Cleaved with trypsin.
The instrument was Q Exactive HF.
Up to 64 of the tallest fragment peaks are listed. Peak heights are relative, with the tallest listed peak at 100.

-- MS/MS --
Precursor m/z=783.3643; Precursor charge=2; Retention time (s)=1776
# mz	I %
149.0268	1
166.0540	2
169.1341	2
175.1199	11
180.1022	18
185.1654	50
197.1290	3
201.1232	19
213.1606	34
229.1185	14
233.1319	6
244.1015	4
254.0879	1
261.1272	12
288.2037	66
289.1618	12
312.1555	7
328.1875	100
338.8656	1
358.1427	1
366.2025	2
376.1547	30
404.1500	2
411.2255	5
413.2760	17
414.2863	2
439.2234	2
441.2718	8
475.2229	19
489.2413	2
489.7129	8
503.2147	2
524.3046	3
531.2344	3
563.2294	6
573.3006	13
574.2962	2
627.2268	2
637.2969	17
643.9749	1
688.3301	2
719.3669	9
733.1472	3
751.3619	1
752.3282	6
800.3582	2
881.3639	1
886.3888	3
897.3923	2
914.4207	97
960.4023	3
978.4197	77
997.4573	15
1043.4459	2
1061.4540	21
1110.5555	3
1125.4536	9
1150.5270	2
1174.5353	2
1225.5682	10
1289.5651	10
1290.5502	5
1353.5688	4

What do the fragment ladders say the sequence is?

The uncharged mass of the precursor at m/z 783.3643 (2+) is 1564.714 Da.

y series, reading in from the C-terminus, initial value water plus a proton (19.018):
y1 175.1199: +156.1021 = R
y2 288.2037: +113.0838 = L/I
y 637.2969: +349.0932 = a gap of unknown composition
y 752.3282: +115.0313 = D
y 881.3639: +129.0357 = E
y 978.4197: +97.0558 = P
y 1125.4536: +147.0339 = M(+15.99)
y 1353.5688: +228.1152 = a gap that could be D + L/I, or E + V
Intact peptide (MH+) less the final y ion: 212.15 = a gap that could be L/I + V

For the b series, read from the N-terminus and start from a proton (1.007):
b2 213.1606: +212.1533 = a gap that could be L/I + V
b3 328.1875: +115.0269 = D
b4 441.2718: +113.0843 = L/I

Putting the steps together: <212.1533>DLM(ox)PED<349.0932>LR. This is not a full sequence. L is written for L/I.

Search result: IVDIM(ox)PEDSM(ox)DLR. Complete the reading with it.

IV accounts for the 212.1533 gap (calc. 212.152).
SM(ox)D accounts for the 349.0932 gap (calc. 349.094).
Calculated mass 1564.711 Da; observed 1564.714 Da.

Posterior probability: 0.99
Peak labels:
  175.12 y1
  288.20 y2
  637.30 y5
  752.33 y6
  881.36 y7
  978.42 y8
  489.71 y8(2+)
  1125.45 y9
  563.23 y9(2+)
  1353.57 y11
  213.16 b2
  328.19 b3
  441.27 b4
  573.30 y5-64
  688.33 y6-64
  914.42 y8-64
  960.40 y8-18
  1061.45 y9-64
  531.23 y9-64(2+)
  1174.54 y10-64
  1289.57 y11-64
  185.17 a2
  413.28 a4
  751.36 precursor-64(2+)
  201.12 DI-28 internal
  229.12 DI internal
  233.13 IM(ox)-28 internal
  261.13 IM(ox) internal
  376.15 DIM(ox) internal
  475.22 VDIM(ox) internal